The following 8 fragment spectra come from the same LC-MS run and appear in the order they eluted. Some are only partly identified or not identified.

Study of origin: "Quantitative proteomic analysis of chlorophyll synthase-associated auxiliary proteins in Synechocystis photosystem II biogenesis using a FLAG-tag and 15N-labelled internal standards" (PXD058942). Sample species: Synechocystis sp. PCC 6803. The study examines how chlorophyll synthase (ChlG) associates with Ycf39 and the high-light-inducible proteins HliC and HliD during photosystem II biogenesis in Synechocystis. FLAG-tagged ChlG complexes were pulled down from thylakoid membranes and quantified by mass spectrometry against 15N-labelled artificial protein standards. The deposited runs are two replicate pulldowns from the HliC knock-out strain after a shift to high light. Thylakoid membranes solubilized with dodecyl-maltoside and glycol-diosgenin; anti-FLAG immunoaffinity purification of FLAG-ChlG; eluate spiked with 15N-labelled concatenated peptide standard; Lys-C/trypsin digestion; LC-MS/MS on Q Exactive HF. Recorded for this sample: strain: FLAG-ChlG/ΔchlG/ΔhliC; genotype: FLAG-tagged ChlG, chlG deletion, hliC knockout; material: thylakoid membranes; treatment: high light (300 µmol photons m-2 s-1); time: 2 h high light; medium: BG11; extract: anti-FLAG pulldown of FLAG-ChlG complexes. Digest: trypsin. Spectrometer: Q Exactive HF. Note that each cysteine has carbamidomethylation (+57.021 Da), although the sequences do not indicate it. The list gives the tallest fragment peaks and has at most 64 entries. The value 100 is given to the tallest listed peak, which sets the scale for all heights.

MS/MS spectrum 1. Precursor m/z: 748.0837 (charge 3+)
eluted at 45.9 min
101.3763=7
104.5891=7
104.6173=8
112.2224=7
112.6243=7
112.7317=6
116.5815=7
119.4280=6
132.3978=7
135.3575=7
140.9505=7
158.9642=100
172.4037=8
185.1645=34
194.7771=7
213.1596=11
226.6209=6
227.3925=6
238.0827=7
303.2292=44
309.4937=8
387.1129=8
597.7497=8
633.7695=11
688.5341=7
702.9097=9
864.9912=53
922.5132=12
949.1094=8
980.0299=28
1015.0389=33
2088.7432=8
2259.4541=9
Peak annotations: y15++ (864.99) | y18++ (1015.04) | b2+ (213.16) | a2+ (185.16)
Rank 1: LVADNPDLTLPDRPITVVHR isolated at M+1, probability 60%

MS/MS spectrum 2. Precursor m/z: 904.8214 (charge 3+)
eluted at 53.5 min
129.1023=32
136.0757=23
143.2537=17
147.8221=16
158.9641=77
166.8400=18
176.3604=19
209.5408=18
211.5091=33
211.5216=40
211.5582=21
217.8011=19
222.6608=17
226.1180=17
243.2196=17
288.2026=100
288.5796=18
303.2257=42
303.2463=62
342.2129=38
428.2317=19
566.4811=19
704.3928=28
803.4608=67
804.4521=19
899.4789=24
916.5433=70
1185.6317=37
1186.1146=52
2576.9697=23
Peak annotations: y2+ (288.20) | y6+ (704.39) | y7+ (803.46) | y8+ (916.54) | y22++ (1185.63) | b3+ (342.21) | b2-NH3+ (226.12)
Rank 1: KNVPSGVAHIQSTFNNTIVTISDIR isolated at M+1, probability 60%

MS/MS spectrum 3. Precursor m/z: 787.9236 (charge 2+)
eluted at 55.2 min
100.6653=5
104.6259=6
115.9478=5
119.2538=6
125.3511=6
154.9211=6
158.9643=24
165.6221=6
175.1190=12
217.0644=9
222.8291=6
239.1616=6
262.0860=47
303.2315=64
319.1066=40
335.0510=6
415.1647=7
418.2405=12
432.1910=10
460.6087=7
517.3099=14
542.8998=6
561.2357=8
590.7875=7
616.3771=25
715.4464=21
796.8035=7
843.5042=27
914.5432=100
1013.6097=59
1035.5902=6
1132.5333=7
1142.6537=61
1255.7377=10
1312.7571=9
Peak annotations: y1+ (175.12) | y4+ (418.24) | y5+ (517.31) | y6+ (616.38) | y7+ (715.45) | y8+ (843.50) | y9+ (914.54) | y10+ (1013.61) | y11+ (1142.65) | y12+ (1255.74) | y13+ (1312.76) | b2+ (262.09) | b3+ (319.11) | b4+ (432.19) | b5+ (561.24) | b4-NH3+ (415.16)
Rank 1: M[Oxidation]NGLEVAQVVVGSVR isolated at M+1, probability 99%
Explained intensity: 70%
From protein: Small ribosomal subunit protein bS1A (rps1A, P73530)
Position in protein: 190-204
Protein's organism: Synechocystis sp.

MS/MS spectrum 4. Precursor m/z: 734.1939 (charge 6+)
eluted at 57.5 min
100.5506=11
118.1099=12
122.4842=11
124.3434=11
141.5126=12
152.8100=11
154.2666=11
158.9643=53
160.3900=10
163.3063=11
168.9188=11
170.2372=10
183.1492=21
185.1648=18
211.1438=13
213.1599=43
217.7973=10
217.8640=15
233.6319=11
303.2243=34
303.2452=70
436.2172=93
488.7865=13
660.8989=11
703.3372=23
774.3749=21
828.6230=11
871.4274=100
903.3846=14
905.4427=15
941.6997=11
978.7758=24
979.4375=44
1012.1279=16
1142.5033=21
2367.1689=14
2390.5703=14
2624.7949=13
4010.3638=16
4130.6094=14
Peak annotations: none made
Rank 1: no peptide assigned

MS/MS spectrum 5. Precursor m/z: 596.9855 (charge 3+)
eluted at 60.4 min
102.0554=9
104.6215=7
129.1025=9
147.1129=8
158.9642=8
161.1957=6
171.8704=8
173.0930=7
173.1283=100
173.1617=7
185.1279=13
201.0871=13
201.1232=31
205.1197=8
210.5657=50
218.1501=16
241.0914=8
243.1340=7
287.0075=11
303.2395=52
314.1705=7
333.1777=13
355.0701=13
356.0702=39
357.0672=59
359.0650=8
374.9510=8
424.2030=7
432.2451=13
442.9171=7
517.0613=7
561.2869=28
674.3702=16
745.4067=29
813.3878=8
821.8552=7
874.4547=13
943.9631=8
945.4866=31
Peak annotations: y1+ (147.11) | y2+ (218.15) | y3+ (333.18) | y4+ (432.25) | y5+ (561.29) | y6+ (674.37) | y7+ (745.41) | y8+ (874.45) | y9+ (945.49) | b2+ (201.12) | y1-H2O+ (129.10) | a2+ (173.13) | internal TA (173.09) | internal AI (185.13) | internal AE (201.09) | internal LE (243.13) | internal IAE (314.17) | imm. E (102.06)
Rank 1: SISVNGTAIAEALEVDAK isolated at M+1, probability 99%
Explained intensity: 52%
From protein: Large ribosomal subunit protein bL21 (rplU, P74266)
Position in protein: 101-118
Protein's organism: Synechocystis sp.

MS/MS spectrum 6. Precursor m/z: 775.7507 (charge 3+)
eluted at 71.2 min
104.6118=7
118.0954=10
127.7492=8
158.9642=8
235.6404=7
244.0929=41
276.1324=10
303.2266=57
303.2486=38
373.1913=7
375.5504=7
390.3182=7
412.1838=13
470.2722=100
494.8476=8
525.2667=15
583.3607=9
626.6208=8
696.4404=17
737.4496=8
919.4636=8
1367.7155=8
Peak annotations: y4+ (470.27) | y4++ (235.64) | y5+ (583.36) | y6+ (696.44) | b2+ (244.09) | b4-H2O+ (412.18) | b5-H2O+ (525.27) | internal FQ (276.13)
Rank 1: DQVSLIPFQGENAEVLLPPTR isolated at M+2, probability 60%

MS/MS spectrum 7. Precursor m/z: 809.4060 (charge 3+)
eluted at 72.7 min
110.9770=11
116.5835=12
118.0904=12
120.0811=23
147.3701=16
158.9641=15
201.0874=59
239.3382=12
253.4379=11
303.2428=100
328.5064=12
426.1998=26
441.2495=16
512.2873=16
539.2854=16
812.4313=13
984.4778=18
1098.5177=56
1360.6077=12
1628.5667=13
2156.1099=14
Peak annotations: y3+ (441.25) | y4+ (512.29) | y7+ (812.43) | y9+ (984.48) | y10+ (1098.52) | b2+ (201.09) | internal PDGGV (426.20) | internal PDGGVI (539.29) | imm. F (120.08)
Rank 1: EALPDGGVIFNTLNGDSNVAFFK isolated at M+1, probability 90%
Explained intensity: 50%
From protein: Negative aliphatic amidase regulator (amiC, P74390)
Position in protein: 241-263
Protein's organism: Synechocystis sp.

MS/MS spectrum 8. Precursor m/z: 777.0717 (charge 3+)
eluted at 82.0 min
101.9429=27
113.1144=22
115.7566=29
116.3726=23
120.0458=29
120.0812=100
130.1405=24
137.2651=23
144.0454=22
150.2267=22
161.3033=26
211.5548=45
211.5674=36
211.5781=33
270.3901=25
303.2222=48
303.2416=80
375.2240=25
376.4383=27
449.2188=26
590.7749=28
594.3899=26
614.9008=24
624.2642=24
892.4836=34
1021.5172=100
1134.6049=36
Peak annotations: y3+ (375.22) | y8+ (892.48) | y9+ (1021.52) | y10+ (1134.60) | imm. F (120.08)
Rank 1: VSQTSTATIGFTLEDFAALLDK isolated at M+1, probability 60%